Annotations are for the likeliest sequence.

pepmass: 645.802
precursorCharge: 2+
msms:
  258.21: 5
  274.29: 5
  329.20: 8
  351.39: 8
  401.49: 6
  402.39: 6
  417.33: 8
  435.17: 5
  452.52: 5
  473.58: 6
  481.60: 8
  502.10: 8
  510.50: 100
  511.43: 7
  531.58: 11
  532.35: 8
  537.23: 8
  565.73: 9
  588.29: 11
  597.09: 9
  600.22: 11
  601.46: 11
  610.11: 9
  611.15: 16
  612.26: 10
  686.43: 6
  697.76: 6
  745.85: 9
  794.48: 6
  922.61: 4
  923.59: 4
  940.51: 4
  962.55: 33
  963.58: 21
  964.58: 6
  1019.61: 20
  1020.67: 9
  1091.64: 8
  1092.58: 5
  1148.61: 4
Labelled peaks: 351.39 (y3 +FGK); 537.23 (y4 +E[Carbamidomethyl]); 794.48 (y6 +EQ); 1019.61 (y8 +PQ); 510.50 (y8++); 1148.61 (y9 +E); 940.51 (b8); 1020.67 (y8 M+1)
Matches:
1) AAEPQEQE[Carbamidomethyl]FGK: 60%
2) AAEPQE[Carbamidomethyl]QEFGK: 10%
3) other: 30%
Precursor neutral mass: 1289.589 Da

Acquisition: The sample under study is from Homo sapiens. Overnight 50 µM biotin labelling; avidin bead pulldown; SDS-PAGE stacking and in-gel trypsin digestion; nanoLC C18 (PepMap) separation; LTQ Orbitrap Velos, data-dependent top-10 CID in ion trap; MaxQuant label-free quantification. The sample: strain: MDA-MB-231; material: cells; extract: avidin pulldown of biotinylated proteins. Protein cleavage by trypsin. Acquired on LTQ Orbitrap Velos. Expect fragment mass errors of up to 0.5 m/z.